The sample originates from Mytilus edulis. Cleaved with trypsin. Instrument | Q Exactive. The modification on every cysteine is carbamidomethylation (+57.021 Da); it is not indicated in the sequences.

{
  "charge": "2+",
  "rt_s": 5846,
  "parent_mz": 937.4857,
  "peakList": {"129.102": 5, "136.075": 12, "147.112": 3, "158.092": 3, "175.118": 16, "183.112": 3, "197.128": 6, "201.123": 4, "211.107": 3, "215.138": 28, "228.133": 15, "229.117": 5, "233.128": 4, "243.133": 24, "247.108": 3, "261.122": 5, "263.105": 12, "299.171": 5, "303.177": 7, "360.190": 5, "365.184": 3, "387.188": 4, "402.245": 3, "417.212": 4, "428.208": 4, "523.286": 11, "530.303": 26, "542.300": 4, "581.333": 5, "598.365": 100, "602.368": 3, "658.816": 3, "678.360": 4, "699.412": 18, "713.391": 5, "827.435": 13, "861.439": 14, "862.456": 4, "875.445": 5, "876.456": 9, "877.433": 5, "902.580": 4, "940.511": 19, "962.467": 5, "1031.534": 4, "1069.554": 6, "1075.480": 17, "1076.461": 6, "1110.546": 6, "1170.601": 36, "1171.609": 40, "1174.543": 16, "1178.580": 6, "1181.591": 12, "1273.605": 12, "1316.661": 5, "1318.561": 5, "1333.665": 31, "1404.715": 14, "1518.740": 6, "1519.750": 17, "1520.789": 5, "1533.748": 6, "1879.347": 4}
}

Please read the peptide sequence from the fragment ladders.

With m/z 937.4857 and charge 2+, the precursor has a neutral mass of 1872.957 Da.

y series, read from the C-terminus, starting from water plus a proton (19.018):
y1 175.118: +156.100 = R
y2 303.177: +128.059 = Q
y3 402.245: +99.068 = V
y5 598.365: +196.120 = a gap (could be P + V, in either order)
y6 713.391: +115.026 = D
y7 827.435: +114.044 = N
y8 940.511: +113.076 = L/I
y9 1069.554: +129.043 = E
y10 1170.601: +101.047 = T
y11 1333.665: +163.064 = Y
y12 1404.715: +71.050 = A
y13 1518.740: +114.025 = N
From the last y ion to the whole peptide (MH+): 355.22 = an unread stretch

Result: (355.22 Da)NAYTELND(196.120 Da)VQR, incomplete where a mass is shown. Mass does not tell L from I, so L stands for either.

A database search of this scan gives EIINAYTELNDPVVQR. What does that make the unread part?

355.22: EII, 355.211 by calculation
196.120: PV, 196.121 by calculation
Total: 1872.958 Da calculated, 1872.957 Da from the precursor.

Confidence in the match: 0.99
Fragment matches: 136.075 imm. Y, 158.092 y(1)-NH3, 175.118 y(1), 197.128 internal PV, 215.138 a(2), 228.133 internal IN, 243.133 b(2), 299.171 internal INA, 303.177 y(2), 402.245 y(3), 523.286 b(5)-H2O, 581.333 y(5)-NH3, 598.365 y(5), 658.816 y(11)-NH3++, 713.391 y(6), 827.435 y(7), 940.511 y(8), 1069.554 y(9), 1170.601 y(10), 1171.609 y(10) 13C, 1333.665 y(11), 1404.715 y(12), 1518.740 y(13)